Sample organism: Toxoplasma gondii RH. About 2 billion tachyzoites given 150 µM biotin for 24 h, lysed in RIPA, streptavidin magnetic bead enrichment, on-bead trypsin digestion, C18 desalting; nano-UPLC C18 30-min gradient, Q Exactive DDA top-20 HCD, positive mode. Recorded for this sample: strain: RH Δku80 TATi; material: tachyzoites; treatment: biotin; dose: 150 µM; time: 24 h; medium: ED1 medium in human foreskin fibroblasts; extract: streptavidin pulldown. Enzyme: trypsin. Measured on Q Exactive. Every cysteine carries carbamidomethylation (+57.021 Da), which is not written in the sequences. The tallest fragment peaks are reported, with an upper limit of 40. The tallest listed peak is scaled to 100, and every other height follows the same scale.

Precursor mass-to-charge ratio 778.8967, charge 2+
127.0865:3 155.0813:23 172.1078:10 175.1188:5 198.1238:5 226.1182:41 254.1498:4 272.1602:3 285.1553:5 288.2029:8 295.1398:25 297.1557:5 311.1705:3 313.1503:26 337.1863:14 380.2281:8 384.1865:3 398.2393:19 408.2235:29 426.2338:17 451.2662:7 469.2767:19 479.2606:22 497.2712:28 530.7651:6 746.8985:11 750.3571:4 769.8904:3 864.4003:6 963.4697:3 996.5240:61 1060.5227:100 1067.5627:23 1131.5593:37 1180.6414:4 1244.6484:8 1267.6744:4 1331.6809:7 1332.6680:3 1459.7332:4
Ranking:
  PGASLAPVNWM[Oxidation]EIR - 0.75
  PGASLAPVNW[Oxidation]MEIR - 0.25
These differ only in where the modification sits.
Protein: pyruvate carboxylase (BN1205_032410, V4YQK1)
Location: 1192-1205
Precursor neutral mass: 1555.779 Da
Fragment ions, taking the likeliest candidate: a2 (127.0865), b2 (155.0813), y1 (175.1188), a3 (198.1238), b3 (226.1182), ASL-H2O internal (254.1498), ASL internal (272.1602), a4 (285.1553), y2 (288.2029), b4-H2O (295.1398), PVN internal (311.1705), b4 (313.1503), a5 (398.2393), b5-H2O (408.2235), b5 (426.2338), a6 (469.2767), b6-H2O (479.2606), b6 (497.2712), y8++ (530.7651), p-CH4SO++ (746.8985), y5 (750.3571), p-H2O++ (769.8904), y6 (864.4003), y7 (963.4697), y8-CH4SO (996.5240), y8 (1060.5227), y9-CH4SO (1067.5627), y9 (1131.5593), y10-CH4SO (1180.6414), y10 (1244.6484), y11-CH4SO (1267.6744), y11 (1331.6809), y13 (1459.7332)